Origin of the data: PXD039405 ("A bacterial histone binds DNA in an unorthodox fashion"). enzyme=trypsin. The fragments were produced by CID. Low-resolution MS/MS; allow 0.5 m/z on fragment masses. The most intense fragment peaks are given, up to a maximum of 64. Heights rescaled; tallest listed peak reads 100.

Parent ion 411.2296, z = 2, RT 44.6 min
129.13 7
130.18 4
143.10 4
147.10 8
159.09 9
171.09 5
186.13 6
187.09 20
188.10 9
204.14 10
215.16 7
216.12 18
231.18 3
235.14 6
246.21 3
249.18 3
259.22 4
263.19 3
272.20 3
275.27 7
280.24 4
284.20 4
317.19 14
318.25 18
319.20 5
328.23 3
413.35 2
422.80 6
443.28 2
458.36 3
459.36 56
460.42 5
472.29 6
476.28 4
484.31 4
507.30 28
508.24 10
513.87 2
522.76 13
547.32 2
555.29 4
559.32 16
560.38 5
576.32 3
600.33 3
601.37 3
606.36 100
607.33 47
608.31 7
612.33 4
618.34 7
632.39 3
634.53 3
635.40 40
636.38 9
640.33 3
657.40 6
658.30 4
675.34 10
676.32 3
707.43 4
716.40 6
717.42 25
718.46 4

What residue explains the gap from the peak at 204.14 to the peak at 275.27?
The match is alanine (A): gap 71.13, residue mass 71.04.

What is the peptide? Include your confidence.
NTFIAAGK
Reliability: firm
Could also be: none close

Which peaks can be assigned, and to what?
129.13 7 y1-H2O
130.18 4 n/a
143.10 4 n/a
147.10 8 y1
159.09 9 n/a
171.09 5 n/a
186.13 6 y2-H2O
187.09 20 y2-NH3
188.10 9 n/a
204.14 10 y2
215.16 7 n/a
216.12 18 b2
231.18 3 n/a
235.14 6 n/a
246.21 3 n/a
249.18 3 n/a
259.22 4 n/a
263.19 3 n/a
272.20 3 n/a
275.27 7 y3
280.24 4 n/a
284.20 4 n/a
317.19 14 n/a
318.25 18 n/a
319.20 5 n/a
328.23 3 n/a
413.35 2 n/a
422.80 6 n/a
443.28 2 n/a
458.36 3 n/a
459.36 56 y5
460.42 5 y5 13C
472.29 6 n/a
476.28 4 b4
484.31 4 n/a
507.30 28 n/a
508.24 10 n/a
513.87 2 n/a
522.76 13 n/a
547.32 2 b5
555.29 4 n/a
559.32 16 n/a
560.38 5 n/a
576.32 3 n/a
600.33 3 b6-H2O
601.37 3 n/a
606.36 100 y6
607.33 47 y6 13C
608.31 7 n/a
612.33 4 n/a
618.34 7 b6
632.39 3 n/a
634.53 3 n/a
635.40 40 n/a
636.38 9 n/a
640.33 3 n/a
657.40 6 b7-H2O
658.30 4 n/a
675.34 10 b7
676.32 3 b7 13C
707.43 4 y7
716.40 6 n/a
717.42 25 n/a
718.46 4 n/a

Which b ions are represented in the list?
b2, b4, b5, b6 and b7.

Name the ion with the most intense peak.
The ion y6 accounts for m/z 606.36: the last 6 residues (FIAAGK), charge 1+.

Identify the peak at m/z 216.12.
The ion b2 accounts for m/z 216.12: the first 2 residues (NT), charge 1+.

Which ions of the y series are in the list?
y1, y2, y3, y5, y6 and y7.